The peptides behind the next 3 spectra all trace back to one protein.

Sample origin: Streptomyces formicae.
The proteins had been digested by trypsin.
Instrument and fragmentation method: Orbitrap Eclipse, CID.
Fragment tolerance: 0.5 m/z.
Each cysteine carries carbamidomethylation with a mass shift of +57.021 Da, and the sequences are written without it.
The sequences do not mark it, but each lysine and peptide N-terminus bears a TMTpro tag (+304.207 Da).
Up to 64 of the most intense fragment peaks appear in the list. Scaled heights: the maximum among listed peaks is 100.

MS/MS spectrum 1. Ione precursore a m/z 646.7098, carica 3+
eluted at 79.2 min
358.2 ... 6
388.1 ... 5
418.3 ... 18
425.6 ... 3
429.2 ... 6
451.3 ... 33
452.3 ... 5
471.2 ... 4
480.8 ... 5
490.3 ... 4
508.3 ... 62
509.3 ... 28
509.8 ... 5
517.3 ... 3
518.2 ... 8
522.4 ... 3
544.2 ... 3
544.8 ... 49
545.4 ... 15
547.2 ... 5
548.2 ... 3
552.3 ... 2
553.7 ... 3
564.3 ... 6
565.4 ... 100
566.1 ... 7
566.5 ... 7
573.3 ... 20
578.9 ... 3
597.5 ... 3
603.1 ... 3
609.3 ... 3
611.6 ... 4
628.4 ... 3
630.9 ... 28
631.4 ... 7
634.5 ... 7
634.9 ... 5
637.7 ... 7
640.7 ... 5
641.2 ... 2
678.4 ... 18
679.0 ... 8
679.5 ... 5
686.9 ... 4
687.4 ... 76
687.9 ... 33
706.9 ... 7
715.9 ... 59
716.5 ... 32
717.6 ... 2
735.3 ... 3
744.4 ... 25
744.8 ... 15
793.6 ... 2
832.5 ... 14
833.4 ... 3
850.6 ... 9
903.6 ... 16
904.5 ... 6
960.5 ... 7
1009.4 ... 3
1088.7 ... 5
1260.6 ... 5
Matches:
#1 LVSDIAGGAGDLGGK (prob. 99%)
Peak identities:
418.3: b1
451.3: y1
452.3: y1 iso1
508.3: y2
517.3: b2
518.2: y9^2
544.8: b9^2
553.7: y10^2
564.3: b10-18^2
565.4: y3
573.3: b10^2
630.9: b11^2
678.4: y4
687.4: b12^2
715.9: b13^2
744.4: b14^2
832.5: b5
850.6: y6
903.6: b6
1088.7: b9
1260.6: b11

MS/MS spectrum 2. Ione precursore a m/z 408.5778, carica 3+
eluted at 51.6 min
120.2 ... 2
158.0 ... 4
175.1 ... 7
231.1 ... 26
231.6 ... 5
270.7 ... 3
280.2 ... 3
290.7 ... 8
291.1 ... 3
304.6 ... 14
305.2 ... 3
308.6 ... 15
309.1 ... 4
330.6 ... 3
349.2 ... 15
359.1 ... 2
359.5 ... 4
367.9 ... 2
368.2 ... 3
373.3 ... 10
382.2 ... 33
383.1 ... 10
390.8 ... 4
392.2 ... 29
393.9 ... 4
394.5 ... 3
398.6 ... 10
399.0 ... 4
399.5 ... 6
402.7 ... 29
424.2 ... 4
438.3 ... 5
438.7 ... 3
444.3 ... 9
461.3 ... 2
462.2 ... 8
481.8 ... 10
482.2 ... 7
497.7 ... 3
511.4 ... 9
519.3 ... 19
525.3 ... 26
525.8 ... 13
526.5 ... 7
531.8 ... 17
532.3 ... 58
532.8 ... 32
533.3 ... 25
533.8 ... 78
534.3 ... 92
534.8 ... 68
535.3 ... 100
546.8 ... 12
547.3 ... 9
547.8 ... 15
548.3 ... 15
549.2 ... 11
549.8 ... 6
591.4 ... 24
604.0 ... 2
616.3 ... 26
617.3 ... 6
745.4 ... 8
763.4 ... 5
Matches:
#1 RFPGISSR (prob. 99%)
Peak identities:
120.2: imm. F
231.1: b1^2
304.6: b2^2
308.6: y6^2
349.2: y3
382.2: y7^2 or b4^2
402.7: parent-18^3
438.3: b5^2
461.3: b1
462.2: y4
481.8: b6^2
519.3: y5
525.3: b7^2
591.4: b2-17
616.3: y6
617.3: y6 iso1
763.4: y7

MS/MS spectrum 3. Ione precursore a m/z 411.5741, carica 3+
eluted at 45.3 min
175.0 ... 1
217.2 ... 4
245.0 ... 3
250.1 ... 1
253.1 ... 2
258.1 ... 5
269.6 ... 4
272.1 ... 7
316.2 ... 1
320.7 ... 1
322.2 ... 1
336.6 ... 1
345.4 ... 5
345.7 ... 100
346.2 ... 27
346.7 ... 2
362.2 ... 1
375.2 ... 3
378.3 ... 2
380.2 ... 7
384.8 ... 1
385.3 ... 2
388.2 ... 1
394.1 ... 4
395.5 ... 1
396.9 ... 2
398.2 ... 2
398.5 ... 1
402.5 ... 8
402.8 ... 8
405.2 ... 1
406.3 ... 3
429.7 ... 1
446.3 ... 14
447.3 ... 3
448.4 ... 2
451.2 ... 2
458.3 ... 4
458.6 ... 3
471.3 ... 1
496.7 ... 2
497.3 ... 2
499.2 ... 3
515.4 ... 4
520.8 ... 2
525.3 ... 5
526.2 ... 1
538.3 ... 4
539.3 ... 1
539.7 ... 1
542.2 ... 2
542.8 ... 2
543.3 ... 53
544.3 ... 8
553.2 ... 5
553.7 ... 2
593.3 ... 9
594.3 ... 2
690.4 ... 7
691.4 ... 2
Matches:
#1 THPFATVR (prob. 99%)
Peak identities:
272.1: b2^2
345.7: y6^2
375.2: y3
378.3: a1
406.3: b1
446.3: y4
447.3: y4 iso1
515.4: a2
525.3: b2-18
526.2: b2-18 iso1
543.3: b2
544.3: b2 iso1
593.3: y5
594.3: y5 iso1
690.4: y6
691.4: y6 iso1

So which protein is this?
Zn-dependent protease with chaperone function (KY5_2704, A0A291Q7X8).

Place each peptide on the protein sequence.
RFPGISSR (24-31), THPFATVR (262-269), LVSDIAGGAGDLGGK (326-340).

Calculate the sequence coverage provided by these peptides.
That is 31 of 370 residues, so 8%.